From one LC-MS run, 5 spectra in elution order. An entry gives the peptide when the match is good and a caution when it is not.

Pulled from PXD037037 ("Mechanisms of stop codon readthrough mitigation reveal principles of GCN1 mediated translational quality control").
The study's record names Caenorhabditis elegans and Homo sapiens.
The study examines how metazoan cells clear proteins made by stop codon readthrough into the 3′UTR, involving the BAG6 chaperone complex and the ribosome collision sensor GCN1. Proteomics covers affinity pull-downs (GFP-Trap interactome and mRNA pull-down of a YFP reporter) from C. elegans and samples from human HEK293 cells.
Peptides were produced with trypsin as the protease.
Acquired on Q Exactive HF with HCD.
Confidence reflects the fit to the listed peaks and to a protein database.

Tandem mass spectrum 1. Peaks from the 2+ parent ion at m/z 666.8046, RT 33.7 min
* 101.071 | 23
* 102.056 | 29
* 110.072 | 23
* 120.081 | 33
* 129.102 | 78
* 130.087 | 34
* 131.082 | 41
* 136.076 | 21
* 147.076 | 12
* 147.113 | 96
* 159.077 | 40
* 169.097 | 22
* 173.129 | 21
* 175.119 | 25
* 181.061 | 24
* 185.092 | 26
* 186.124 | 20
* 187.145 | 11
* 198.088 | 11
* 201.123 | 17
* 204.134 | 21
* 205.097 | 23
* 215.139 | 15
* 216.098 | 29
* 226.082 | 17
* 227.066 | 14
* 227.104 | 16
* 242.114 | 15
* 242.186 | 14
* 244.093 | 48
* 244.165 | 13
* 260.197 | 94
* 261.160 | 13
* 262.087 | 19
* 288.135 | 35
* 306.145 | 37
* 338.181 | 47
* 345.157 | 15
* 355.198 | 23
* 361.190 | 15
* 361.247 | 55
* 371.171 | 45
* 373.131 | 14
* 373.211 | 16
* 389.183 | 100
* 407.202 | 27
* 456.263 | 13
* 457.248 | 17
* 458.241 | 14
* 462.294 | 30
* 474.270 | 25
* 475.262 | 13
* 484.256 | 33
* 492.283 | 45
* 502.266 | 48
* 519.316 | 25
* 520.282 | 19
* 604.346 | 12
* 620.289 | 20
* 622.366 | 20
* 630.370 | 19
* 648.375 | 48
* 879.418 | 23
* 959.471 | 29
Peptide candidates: {"NEEPEISEQEK selected as M+1": "65%", "other": "35%"}
Ion assignments:
* 101.071 | 23 immonium Q
* 102.056 | 29 immonium E
* 110.072 | 23 n/a
* 120.081 | 33 n/a
* 129.102 | 78 y1-H2O
* 130.087 | 34 y1-NH3
* 131.082 | 41 n/a
* 136.076 | 21 n/a
* 147.076 | 12 n/a
* 147.113 | 96 y1
* 159.077 | 40 n/a
* 169.097 | 22 n/a
* 173.129 | 21 n/a
* 175.119 | 25 n/a
* 181.061 | 24 n/a
* 185.092 | 26 n/a
* 186.124 | 20 n/a
* 187.145 | 11 n/a
* 198.088 | 11 n/a
* 201.123 | 17 n/a
* 204.134 | 21 n/a
* 205.097 | 23 n/a
* 215.139 | 15 n/a
* 216.098 | 29 a2
* 226.082 | 17 b2-H2O
* 227.066 | 14 b2-NH3
* 227.104 | 16 n/a
* 242.114 | 15 n/a
* 242.186 | 14 n/a
* 244.093 | 48 b2
* 244.165 | 13 n/a
* 260.197 | 94 n/a
* 261.160 | 13 n/a
* 262.087 | 19 n/a
* 288.135 | 35 n/a
* 306.145 | 37 n/a
* 338.181 | 47 n/a
* 345.157 | 15 n/a
* 355.198 | 23 n/a
* 361.190 | 15 n/a
* 361.247 | 55 n/a
* 371.171 | 45 n/a
* 373.131 | 14 b3
* 373.211 | 16 n/a
* 389.183 | 100 n/a
* 407.202 | 27 n/a
* 456.263 | 13 n/a
* 457.248 | 17 n/a
* 458.241 | 14 n/a
* 462.294 | 30 n/a
* 474.270 | 25 n/a
* 475.262 | 13 n/a
* 484.256 | 33 n/a
* 492.283 | 45 n/a
* 502.266 | 48 n/a
* 519.316 | 25 n/a
* 520.282 | 19 n/a
* 604.346 | 12 n/a
* 620.289 | 20 y5
* 622.366 | 20 n/a
* 630.370 | 19 n/a
* 648.375 | 48 n/a
* 879.418 | 23 n/a
* 959.471 | 29 y8

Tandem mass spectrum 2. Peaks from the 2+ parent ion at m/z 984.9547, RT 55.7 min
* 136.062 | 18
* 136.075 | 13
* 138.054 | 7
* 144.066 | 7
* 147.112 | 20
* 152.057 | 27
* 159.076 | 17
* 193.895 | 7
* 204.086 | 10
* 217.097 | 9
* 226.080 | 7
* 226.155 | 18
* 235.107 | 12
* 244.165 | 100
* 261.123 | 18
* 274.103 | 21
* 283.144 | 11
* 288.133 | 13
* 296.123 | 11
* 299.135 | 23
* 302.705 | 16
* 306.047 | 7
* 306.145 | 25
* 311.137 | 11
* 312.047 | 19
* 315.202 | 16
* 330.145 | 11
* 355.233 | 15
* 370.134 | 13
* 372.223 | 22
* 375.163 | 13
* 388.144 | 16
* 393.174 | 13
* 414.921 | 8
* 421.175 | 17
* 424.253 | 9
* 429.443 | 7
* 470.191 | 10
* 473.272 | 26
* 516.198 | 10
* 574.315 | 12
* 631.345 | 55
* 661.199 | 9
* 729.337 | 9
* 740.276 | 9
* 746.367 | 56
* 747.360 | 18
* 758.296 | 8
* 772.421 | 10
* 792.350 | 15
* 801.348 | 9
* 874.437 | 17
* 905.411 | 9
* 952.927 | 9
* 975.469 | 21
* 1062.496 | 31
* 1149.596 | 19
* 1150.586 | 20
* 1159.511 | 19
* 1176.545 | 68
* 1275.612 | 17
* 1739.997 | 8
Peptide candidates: {"SAFSADNVNSTQN[Deamidated]GTTGAPK selected as M+1": "90%"}
PTMs: deamidation on N13
Elemental formula: C80H126N24O34
Bond coverage: 15 of 19
Species: Caenorhabditis elegans
Ion assignments:
* 136.062 | 18 n/a
* 136.075 | 13 n/a
* 138.054 | 7 n/a
* 144.066 | 7 n/a
* 147.112 | 20 y1
* 152.057 | 27 n/a
* 159.076 | 17 b2
* 193.895 | 7 n/a
* 204.086 | 10 n/a
* 217.097 | 9 int(FS-H2O)
* 226.080 | 7 n/a
* 226.155 | 18 y2-H2O
* 235.107 | 12 int(FS)
* 244.165 | 100 y2
* 261.123 | 18 n/a
* 274.103 | 21 int(SAD)
* 283.144 | 11 n/a
* 288.133 | 13 b3-H2O
* 296.123 | 11 n/a
* 299.135 | 23 n/a
* 302.705 | 16 n/a
* 306.047 | 7 n/a
* 306.145 | 25 b3
* 311.137 | 11 n/a
* 312.047 | 19 n/a
* 315.202 | 16 y3
* 330.145 | 11 n/a
* 355.233 | 15 n/a
* 370.134 | 13 n/a
* 372.223 | 22 y4
* 375.163 | 13 b4-H2O
* 388.144 | 16 int(SADN)
* 393.174 | 13 b4
* 414.921 | 8 n/a
* 421.175 | 17 n/a
* 424.253 | 9 n/a
* 429.443 | 7 n/a
* 470.191 | 10 n/a
* 473.272 | 26 y5
* 516.198 | 10 n/a
* 574.315 | 12 y6
* 631.345 | 55 y7
* 661.199 | 9 n/a
* 729.337 | 9 y8-NH3
* 740.276 | 9 n/a
* 746.367 | 56 y8
* 747.360 | 18 n/a
* 758.296 | 8 n/a
* 772.421 | 10 n/a
* 792.350 | 15 b8
* 801.348 | 9 n/a
* 874.437 | 17 n/a
* 905.411 | 9 y18++
* 952.927 | 9 n/a
* 975.469 | 21 y10
* 1062.496 | 31 y11
* 1149.596 | 19 n/a
* 1150.586 | 20 n/a
* 1159.511 | 19 y12-NH3
* 1176.545 | 68 y12
* 1275.612 | 17 y13
* 1739.997 | 8 n/a

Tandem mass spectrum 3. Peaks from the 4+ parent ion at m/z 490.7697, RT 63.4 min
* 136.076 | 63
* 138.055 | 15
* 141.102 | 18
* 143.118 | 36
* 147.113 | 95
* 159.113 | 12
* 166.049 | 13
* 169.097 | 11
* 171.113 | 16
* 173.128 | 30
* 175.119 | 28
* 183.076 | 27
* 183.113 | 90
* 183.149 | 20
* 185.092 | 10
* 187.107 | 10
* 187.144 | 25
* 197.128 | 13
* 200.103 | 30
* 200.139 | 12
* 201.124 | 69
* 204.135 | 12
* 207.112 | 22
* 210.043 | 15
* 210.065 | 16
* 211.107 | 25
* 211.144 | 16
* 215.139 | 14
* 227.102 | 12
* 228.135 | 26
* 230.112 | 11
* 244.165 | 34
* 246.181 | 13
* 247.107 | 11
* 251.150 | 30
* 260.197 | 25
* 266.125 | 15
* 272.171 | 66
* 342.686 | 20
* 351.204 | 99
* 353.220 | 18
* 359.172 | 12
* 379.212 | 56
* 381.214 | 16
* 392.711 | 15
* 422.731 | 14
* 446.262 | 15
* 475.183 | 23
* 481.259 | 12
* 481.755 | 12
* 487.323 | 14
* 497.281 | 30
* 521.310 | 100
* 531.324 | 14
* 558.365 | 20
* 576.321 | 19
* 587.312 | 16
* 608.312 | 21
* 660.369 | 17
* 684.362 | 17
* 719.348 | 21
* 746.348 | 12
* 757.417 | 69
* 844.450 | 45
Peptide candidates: {"AQTQLHQPPISPEDRLK selected as M+2": "99%"}
PTMs: none
Elemental formula: C85H140N26O27
Bond coverage: 8 of 16
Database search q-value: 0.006
Species: Caenorhabditis elegans
Ion assignments:
* 136.076 | 63 n/a
* 138.055 | 15 n/a
* 141.102 | 18 n/a
* 143.118 | 36 n/a
* 147.113 | 95 y1
* 159.113 | 12 n/a
* 166.049 | 13 n/a
* 169.097 | 11 n/a
* 171.113 | 16 n/a
* 173.128 | 30 n/a
* 175.119 | 28 n/a
* 183.076 | 27 b2-NH3
* 183.113 | 90 n/a
* 183.149 | 20 n/a
* 185.092 | 10 n/a
* 187.107 | 10 n/a
* 187.144 | 25 n/a
* 197.128 | 13 n/a
* 200.103 | 30 b2
* 200.139 | 12 y3-NH3++
* 201.124 | 69 n/a
* 204.135 | 12 n/a
* 207.112 | 22 n/a
* 210.043 | 15 n/a
* 210.065 | 16 n/a
* 211.107 | 25 n/a
* 211.144 | 16 n/a
* 215.139 | 14 n/a
* 227.102 | 12 n/a
* 228.135 | 26 n/a
* 230.112 | 11 n/a
* 244.165 | 34 n/a
* 246.181 | 13 n/a
* 247.107 | 11 n/a
* 251.150 | 30 n/a
* 260.197 | 25 y2
* 266.125 | 15 n/a
* 272.171 | 66 n/a
* 342.686 | 20 n/a
* 351.204 | 99 n/a
* 353.220 | 18 n/a
* 359.172 | 12 n/a
* 379.212 | 56 y6++
* 381.214 | 16 n/a
* 392.711 | 15 n/a
* 422.731 | 14 y7++
* 446.262 | 15 n/a
* 475.183 | 23 n/a
* 481.259 | 12 n/a
* 481.755 | 12 n/a
* 487.323 | 14 n/a
* 497.281 | 30 n/a
* 521.310 | 100 n/a
* 531.324 | 14 y4
* 558.365 | 20 n/a
* 576.321 | 19 y10++
* 587.312 | 16 n/a
* 608.312 | 21 n/a
* 660.369 | 17 y5
* 684.362 | 17 n/a
* 719.348 | 21 n/a
* 746.348 | 12 n/a
* 757.417 | 69 y6
* 844.450 | 45 y7

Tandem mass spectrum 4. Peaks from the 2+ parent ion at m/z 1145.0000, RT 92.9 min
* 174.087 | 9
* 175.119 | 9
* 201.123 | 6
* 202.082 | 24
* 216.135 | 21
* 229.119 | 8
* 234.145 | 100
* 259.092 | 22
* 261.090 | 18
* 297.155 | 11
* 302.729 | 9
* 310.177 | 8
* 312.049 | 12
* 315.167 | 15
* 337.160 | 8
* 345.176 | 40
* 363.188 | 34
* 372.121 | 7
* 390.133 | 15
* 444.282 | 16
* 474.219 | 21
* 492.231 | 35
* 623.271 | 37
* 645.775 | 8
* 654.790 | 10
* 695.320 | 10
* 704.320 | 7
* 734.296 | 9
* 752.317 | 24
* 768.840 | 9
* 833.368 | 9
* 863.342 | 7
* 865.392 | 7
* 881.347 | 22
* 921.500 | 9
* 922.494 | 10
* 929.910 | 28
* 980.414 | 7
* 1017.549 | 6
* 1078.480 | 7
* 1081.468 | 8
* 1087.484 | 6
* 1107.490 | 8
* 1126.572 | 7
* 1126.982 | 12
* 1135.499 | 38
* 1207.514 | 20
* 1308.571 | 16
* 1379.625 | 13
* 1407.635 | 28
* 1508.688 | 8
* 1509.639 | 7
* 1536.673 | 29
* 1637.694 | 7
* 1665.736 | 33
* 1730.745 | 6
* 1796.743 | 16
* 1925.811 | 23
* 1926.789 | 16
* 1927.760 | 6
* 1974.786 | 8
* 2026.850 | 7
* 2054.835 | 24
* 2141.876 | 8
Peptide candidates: {"NSIDESERFETVEEMEESK selected as M+1": "99%"}
PTMs: none
Elemental formula: C93H146N24O41S
Bond coverage: 15 of 18
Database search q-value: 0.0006
Species: Caenorhabditis elegans
Ion assignments:
* 174.087 | 9 a2
* 175.119 | 9 n/a
* 201.123 | 6 int(SI)
* 202.082 | 24 b2
* 216.135 | 21 y2-H2O
* 229.119 | 8 int(ID)
* 234.145 | 100 y2
* 259.092 | 22 int(EE)
* 261.090 | 18 int(EM)
* 297.155 | 11 b3-H2O
* 302.729 | 9 n/a
* 310.177 | 8 n/a
* 312.049 | 12 n/a
* 315.167 | 15 b3
* 337.160 | 8 n/a
* 345.176 | 40 y3-H2O
* 363.188 | 34 y3
* 372.121 | 7 int(EEM-H2O)
* 390.133 | 15 int(EEM)
* 444.282 | 16 n/a
* 474.219 | 21 y4-H2O
* 492.231 | 35 y4
* 623.271 | 37 y5
* 645.775 | 8 b11-H2O++
* 654.790 | 10 b11++
* 695.320 | 10 b12-H2O++
* 704.320 | 7 b12++
* 734.296 | 9 y6-H2O
* 752.317 | 24 y6
* 768.840 | 9 b13++
* 833.368 | 9 b14++
* 863.342 | 7 y7-H2O
* 865.392 | 7 y14++
* 881.347 | 22 y7
* 921.500 | 9 n/a
* 922.494 | 10 n/a
* 929.910 | 28 y15++
* 980.414 | 7 y8
* 1017.549 | 6 n/a
* 1078.480 | 7 b9
* 1081.468 | 8 y9
* 1087.484 | 6 y18++
* 1107.490 | 8 n/a
* 1126.572 | 7 n/a
* 1126.982 | 12 n/a
* 1135.499 | 38 prec-H2O++
* 1207.514 | 20 b10
* 1308.571 | 16 b11
* 1379.625 | 13 n/a
* 1407.635 | 28 b12
* 1508.688 | 8 a13
* 1509.639 | 7 n/a
* 1536.673 | 29 b13
* 1637.694 | 7 n/a
* 1665.736 | 33 b14
* 1730.745 | 6 n/a
* 1796.743 | 16 b15
* 1925.811 | 23 b16
* 1926.789 | 16 n/a
* 1927.760 | 6 n/a
* 1974.786 | 8 n/a
* 2026.850 | 7 a17
* 2054.835 | 24 b17
* 2141.876 | 8 b18

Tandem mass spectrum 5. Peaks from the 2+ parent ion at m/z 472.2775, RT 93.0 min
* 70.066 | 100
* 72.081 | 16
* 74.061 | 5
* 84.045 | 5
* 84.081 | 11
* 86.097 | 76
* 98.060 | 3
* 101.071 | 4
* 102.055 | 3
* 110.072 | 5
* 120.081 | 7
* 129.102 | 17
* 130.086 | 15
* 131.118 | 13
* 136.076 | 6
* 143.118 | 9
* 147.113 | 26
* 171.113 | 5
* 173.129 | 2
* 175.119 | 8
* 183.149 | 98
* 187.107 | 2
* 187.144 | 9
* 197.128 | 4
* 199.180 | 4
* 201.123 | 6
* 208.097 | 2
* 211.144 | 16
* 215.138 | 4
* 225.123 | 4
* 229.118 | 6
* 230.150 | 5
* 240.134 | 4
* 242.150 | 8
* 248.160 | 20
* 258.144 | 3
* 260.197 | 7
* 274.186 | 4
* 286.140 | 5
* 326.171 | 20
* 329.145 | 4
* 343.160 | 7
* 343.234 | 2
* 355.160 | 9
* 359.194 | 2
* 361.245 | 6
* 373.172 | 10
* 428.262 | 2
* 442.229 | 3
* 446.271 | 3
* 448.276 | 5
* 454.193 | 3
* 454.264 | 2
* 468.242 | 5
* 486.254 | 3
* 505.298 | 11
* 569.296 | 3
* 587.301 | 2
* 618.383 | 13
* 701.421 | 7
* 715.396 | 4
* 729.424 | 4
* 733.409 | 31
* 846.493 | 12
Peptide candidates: {"PIDLGSLTK": "99%"}
PTMs: none
Elemental formula: C42H74N10O14
Bond coverage: 8 of 8
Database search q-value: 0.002
Species: Caenorhabditis elegans
Ion assignments:
* 70.066 | 100 immonium P
* 72.081 | 16 n/a
* 74.061 | 5 immonium T
* 84.045 | 5 n/a
* 84.081 | 11 immonium K-NH3
* 86.097 | 76 immonium L/I
* 98.060 | 3 n/a
* 101.071 | 4 n/a
* 102.055 | 3 n/a
* 110.072 | 5 n/a
* 120.081 | 7 n/a
* 129.102 | 17 y1-H2O
* 130.086 | 15 y1-NH3
* 131.118 | 13 n/a
* 136.076 | 6 n/a
* 143.118 | 9 int(LG-CO)
* 147.113 | 26 y1
* 171.113 | 5 int(LG)
* 173.129 | 2 int(SL-CO)
* 175.119 | 8 n/a
* 183.149 | 98 a2
* 187.107 | 2 n/a
* 187.144 | 9 int(LT-CO)
* 197.128 | 4 int(LT-H2O)
* 199.180 | 4 n/a
* 201.123 | 6 int(SL)
* 208.097 | 2 n/a
* 211.144 | 16 b2
* 215.138 | 4 int(LT)
* 225.123 | 4 n/a
* 229.118 | 6 int(ID)
* 230.150 | 5 y2-H2O
* 240.134 | 4 int(LGS-H2O)
* 242.150 | 8 n/a
* 248.160 | 20 y2
* 258.144 | 3 int(LGS)
* 260.197 | 7 n/a
* 274.186 | 4 n/a
* 286.140 | 5 int(DLG)
* 326.171 | 20 b3
* 329.145 | 4 n/a
* 343.160 | 7 n/a
* 343.234 | 2 y3-H2O
* 355.160 | 9 n/a
* 359.194 | 2 int(GSLT)
* 361.245 | 6 y3
* 373.172 | 10 int(DLGS)
* 428.262 | 2 n/a
* 442.229 | 3 n/a
* 446.271 | 3 n/a
* 448.276 | 5 y4
* 454.193 | 3 n/a
* 454.264 | 2 n/a
* 468.242 | 5 n/a
* 486.254 | 3 n/a
* 505.298 | 11 y5
* 569.296 | 3 n/a
* 587.301 | 2 n/a
* 618.383 | 13 y6
* 701.421 | 7 n/a
* 715.396 | 4 y7-H2O
* 729.424 | 4 n/a
* 733.409 | 31 y7
* 846.493 | 12 y8